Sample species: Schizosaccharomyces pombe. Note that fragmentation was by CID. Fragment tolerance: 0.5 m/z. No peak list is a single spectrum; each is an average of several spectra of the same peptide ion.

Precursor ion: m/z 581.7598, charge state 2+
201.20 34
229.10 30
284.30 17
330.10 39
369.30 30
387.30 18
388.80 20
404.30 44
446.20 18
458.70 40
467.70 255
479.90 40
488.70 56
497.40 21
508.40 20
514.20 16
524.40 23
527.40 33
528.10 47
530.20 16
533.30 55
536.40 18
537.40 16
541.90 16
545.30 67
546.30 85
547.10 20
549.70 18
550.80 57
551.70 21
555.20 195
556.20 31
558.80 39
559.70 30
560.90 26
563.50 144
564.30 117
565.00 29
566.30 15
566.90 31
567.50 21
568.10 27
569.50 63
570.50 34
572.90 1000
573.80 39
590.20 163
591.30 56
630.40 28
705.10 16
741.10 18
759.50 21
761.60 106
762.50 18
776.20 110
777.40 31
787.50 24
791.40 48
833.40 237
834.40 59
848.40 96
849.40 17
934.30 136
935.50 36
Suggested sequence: DLTGWGENDR
Certainty: 0.99
Molecular formula: C48H71N15O19
Monoisotopic mass: 1161.5051 Da
Share of listed intensity explained: 58%
Backbone bonds with an ion: 6 of 9
Explained peaks: precursor-H2O^2+ (572.90), y8^2+ (467.70), y7 (833.40), b5-H2O (555.20), y5 (590.20), y8 (934.30), y6 (776.20), y7 isotope (834.40), y5 isotope (591.30), y4 (533.30), y3 (404.30), b3 (330.10), a2 (201.20), b5-H2O isotope (556.20), b2 (229.10), b6 (630.40)